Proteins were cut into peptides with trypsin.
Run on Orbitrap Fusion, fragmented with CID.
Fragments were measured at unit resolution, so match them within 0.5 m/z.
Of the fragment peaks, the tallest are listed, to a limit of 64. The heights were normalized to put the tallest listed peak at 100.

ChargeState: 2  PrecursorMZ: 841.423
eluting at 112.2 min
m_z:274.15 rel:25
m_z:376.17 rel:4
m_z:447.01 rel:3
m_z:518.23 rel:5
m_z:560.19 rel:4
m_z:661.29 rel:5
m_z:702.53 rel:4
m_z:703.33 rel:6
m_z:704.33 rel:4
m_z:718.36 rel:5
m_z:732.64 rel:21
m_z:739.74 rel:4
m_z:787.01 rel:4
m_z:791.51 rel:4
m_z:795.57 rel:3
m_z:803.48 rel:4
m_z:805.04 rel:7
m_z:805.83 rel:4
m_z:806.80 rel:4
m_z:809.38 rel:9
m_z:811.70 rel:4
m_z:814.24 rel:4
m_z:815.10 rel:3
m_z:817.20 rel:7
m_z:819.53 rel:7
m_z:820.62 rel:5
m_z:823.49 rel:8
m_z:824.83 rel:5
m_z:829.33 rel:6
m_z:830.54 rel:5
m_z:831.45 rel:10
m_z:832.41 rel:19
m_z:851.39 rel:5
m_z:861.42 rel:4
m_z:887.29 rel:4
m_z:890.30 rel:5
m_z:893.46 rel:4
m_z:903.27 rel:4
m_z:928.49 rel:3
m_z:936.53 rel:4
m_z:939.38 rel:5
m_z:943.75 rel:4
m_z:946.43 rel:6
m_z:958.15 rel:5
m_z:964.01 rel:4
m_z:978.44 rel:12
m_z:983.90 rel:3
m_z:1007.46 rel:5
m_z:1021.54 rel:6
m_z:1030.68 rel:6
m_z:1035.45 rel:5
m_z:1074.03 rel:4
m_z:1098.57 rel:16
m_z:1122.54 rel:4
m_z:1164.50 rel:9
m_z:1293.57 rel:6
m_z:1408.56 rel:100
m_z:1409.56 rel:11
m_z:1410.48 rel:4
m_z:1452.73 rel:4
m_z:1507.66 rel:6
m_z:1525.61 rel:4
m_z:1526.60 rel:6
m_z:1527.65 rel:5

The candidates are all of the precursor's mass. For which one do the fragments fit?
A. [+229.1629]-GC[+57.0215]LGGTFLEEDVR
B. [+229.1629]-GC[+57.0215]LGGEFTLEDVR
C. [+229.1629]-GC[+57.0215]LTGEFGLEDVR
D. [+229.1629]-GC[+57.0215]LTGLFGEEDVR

Candidate D, [+229.1629]-GC[+57.0215]LTGLFGEEDVR.

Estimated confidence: almost certain
Identified fragments:
  274.15 y2
  518.23 y4
  851.39 y7
  1021.54 y9
  1122.54 y10
  560.19 b3
  661.29 b4
  718.36 b5
  831.45 b6
  978.44 b7
  1035.45 b8
  1164.50 b9
  1293.57 b10
  1408.56 b11
  1507.66 b12
  946.43 y8-H2O
  1007.46 a8
  832.41 p-H2O^2+
  1409.56 b11 M+1